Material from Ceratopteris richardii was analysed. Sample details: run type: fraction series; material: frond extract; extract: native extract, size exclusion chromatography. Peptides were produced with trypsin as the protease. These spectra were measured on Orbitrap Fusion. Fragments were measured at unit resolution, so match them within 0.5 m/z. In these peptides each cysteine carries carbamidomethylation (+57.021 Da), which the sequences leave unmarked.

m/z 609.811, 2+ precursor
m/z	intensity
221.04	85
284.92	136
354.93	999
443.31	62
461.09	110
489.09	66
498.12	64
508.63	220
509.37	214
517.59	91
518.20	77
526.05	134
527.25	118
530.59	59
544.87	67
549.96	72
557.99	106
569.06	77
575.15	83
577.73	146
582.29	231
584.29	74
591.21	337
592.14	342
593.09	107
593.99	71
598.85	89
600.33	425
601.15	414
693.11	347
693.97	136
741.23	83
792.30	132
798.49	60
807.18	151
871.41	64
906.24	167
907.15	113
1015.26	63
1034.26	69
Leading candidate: LAQNVTMEQGK [0.99]
Calculated mass: 1217.6074 Da
Protein match: methylmalonate-semialdehyde dehydrogenase (CoA acylating) (KP509_19G023700, A0A8T2SKJ3)
Protein positions: 140-150
Organism: Ceratopteris richardii
Measured neutral mass: 1217.607 Da
Residues whose order the peaks leave open: L1-A2, E8-Q9, G10-K11
Marked peaks: 461.09: y4, 592.14: y5 +M, 693.11: y6 +T, 792.30: y7 +V, 906.24: y8 +N, 1034.26: y9 +Q, 517.59: y9^2, 526.05: b5, 1015.26: b9, 575.15: y5-NH3, 508.63: y9-H2O^2, 741.23: b7-NH3, 284.92: a3, 498.12: a5, 600.33: parent-H2O^2, 593.09: y5 13C, 693.97: y6 13C, 907.15: y8 13C